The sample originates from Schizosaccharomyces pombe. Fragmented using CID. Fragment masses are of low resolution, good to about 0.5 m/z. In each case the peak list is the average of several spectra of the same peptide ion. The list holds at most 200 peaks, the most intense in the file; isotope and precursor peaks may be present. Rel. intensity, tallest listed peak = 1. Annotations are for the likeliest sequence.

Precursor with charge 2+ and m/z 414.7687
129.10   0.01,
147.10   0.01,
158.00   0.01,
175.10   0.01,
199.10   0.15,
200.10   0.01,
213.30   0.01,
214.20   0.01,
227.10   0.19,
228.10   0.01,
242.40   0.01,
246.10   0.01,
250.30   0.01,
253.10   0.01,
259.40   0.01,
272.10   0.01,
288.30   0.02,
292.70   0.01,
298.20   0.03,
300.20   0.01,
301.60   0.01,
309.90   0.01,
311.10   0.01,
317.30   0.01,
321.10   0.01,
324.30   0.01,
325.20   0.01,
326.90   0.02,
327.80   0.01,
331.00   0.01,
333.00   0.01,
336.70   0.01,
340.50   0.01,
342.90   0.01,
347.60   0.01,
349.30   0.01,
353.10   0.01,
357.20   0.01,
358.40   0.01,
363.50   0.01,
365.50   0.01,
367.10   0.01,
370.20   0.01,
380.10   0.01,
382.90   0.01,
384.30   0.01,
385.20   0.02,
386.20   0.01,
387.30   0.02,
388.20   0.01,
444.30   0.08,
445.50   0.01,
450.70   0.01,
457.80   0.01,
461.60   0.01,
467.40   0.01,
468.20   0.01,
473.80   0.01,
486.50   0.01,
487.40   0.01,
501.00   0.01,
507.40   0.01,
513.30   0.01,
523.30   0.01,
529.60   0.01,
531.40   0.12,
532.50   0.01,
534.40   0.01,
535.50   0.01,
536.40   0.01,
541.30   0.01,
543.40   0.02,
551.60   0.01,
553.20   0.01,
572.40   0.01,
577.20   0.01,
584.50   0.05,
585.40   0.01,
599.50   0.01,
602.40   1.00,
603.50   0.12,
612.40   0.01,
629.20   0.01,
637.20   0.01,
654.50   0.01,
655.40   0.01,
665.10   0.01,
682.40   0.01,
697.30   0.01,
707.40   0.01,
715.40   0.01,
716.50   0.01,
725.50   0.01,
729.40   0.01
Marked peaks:
y4	444.30
y5	531.40
y6	602.40
b2	227.10
b3	298.20
b4	385.20
y6-H2O	584.50
a2	199.10
b4 13C	386.20
y5 13C	532.50
y6-H2O 13C	585.40
y6 13C	603.50
ID: LIASGVIR 0.99
Modifications: none
Molecular formula: C37H69N11O10
Theoretical neutral mass: 827.5229 Da
Bonds covered: 3 of 7
Source protein: Heat shock protein sti1 homolog (sti1, Q9USI5)
Location: 582-589
Protein's organism: Schizosaccharomyces pombe